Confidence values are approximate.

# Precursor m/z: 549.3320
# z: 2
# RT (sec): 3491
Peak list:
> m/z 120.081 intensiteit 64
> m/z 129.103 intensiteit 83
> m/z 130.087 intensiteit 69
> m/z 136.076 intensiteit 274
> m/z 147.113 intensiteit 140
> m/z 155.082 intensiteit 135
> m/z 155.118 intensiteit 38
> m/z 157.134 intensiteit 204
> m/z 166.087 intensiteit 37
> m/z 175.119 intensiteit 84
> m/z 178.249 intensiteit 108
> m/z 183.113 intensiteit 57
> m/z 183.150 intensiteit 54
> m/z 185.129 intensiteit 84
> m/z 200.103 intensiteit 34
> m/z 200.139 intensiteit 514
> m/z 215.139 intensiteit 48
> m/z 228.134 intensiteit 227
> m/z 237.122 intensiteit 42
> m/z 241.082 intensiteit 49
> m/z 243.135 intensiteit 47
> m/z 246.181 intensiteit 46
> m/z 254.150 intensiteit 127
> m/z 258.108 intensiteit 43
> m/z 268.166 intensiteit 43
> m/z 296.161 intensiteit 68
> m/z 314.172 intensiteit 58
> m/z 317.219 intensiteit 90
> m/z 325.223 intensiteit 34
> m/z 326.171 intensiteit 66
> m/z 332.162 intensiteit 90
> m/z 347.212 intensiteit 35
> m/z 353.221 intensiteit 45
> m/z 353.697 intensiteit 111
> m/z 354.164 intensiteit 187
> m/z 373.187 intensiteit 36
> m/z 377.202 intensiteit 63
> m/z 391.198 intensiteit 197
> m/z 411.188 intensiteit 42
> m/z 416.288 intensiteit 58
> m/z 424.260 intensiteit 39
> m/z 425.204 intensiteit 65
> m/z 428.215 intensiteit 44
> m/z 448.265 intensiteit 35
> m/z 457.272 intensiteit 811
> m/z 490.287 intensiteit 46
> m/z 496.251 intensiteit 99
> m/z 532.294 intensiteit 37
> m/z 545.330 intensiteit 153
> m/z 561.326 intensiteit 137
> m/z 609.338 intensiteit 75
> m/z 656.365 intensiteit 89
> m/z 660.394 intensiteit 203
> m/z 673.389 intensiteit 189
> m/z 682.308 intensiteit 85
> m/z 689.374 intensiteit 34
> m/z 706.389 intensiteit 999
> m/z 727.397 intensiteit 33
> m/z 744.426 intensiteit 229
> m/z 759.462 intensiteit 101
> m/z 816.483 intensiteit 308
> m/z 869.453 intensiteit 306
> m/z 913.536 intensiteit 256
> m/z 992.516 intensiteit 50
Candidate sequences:
  ALPGVVALTEK, 0.99
Mods: none; Elemental formula: C50H88N12O15; Mass error: +0.2 ppm; Cleavages seen: 8 of 10; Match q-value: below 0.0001; Measured neutral mass: 1096.649 Da; Residues whose order the peaks leave open: A1-L2, T9-E10
Matched peaks:
129.103: y1-H2O
130.087: y1-NH3
147.113: y1
157.134: a2
185.129: b2
254.150: int. PGV
268.166: int. LPG
353.221: int. PGVV
377.202: y3
448.265: y9-H2O 2+
457.272: y9 2+
490.287: y4
561.326: y5
660.394: y6
759.462: y7
816.483: y8
913.536: y9
Likely co-fragmented peptide: NLYPLTYGR (2+, m/z 548.79): y1 175.119, b2 228.134, b3 391.198, y4 496.251, y5 609.338, y6 706.389, y7 869.453

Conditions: Species: Moorella thermoacetica ATCC 39073. Recorded for this sample: strain: ATCC 39073. Proteolytic enzyme: trypsin. For these measurements the instrument was Orbitrap Fusion Lumos and fragmentation was done by HCD.